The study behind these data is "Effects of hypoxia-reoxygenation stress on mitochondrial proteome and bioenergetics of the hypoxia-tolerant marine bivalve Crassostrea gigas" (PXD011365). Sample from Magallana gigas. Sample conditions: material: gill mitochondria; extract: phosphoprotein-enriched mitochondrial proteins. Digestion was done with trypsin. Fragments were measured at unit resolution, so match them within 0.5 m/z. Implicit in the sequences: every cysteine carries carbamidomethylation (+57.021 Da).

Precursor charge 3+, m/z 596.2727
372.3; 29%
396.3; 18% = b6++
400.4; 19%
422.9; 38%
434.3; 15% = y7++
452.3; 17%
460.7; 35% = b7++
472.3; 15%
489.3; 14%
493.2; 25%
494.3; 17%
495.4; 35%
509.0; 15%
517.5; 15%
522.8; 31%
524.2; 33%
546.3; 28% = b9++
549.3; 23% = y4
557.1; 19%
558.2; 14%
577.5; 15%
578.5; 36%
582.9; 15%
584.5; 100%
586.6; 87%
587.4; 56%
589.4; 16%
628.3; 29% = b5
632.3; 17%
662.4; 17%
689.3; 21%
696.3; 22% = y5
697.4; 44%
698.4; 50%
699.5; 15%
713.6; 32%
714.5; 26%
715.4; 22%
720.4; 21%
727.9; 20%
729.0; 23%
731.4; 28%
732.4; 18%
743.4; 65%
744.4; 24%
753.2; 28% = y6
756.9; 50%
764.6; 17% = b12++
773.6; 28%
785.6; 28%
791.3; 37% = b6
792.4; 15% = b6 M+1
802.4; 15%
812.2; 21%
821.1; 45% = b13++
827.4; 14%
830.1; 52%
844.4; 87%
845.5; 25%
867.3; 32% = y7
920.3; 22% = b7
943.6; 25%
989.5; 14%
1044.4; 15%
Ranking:
1. RVEENYENGFECLK: confident, 99%
Molecular formula: C76H115N21O27S; Calculated mass: 1785.7992 Da; Mass error: -1.6 ppm; Bonds covered: 8 of 13; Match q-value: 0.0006; Residues the ladder does not order: R1-N5, E11-C12